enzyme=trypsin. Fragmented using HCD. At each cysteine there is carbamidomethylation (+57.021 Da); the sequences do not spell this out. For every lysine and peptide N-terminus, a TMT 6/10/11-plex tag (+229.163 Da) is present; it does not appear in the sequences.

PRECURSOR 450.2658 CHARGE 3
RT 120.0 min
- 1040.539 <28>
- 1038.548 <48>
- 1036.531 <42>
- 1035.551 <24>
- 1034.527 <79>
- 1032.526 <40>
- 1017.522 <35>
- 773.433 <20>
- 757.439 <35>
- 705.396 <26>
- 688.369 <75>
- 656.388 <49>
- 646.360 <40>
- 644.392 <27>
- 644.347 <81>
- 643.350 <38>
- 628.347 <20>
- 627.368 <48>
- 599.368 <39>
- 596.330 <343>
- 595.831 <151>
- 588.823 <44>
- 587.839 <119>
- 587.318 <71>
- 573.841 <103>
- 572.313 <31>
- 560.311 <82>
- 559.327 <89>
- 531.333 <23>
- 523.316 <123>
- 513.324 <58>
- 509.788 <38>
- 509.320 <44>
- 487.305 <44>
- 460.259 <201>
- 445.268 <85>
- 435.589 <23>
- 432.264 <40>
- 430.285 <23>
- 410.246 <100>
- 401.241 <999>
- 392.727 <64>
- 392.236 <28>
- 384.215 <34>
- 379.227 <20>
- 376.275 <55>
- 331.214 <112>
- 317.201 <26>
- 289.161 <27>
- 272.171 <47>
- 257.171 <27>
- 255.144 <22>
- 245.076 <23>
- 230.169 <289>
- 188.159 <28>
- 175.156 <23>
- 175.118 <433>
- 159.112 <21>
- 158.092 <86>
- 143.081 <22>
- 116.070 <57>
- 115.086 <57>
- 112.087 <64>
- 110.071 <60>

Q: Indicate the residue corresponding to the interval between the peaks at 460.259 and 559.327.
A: The difference is 99.068, which corresponds to valine (V), residue mass 99.068.

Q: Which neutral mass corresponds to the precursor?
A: A neutral mass of 1347.776 Da follows from (m/z − 1.00728) × 3.

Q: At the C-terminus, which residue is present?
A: R, arginine.

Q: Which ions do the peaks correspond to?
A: {"175.12": "y1 +R", "445.27": "y5++", "509.79": "y6++ +E", "331.21": "b1 +T", "460.26": "b2 +E", "559.33": "b3 +V", "688.37": "b4 +E", "523.32": "b5++ +K", "587.84": "b6++ +E", "158.09": "y1-NH3", "644.39": "y3-NH3", "773.43": "y4-NH3", "432.26": "a2", "531.33": "a3", "112.09": "imm(R-NH3)", "230.17": "whole tag"}

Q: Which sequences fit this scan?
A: TEVEKER
Estimated probability: 99%
Alternatives: none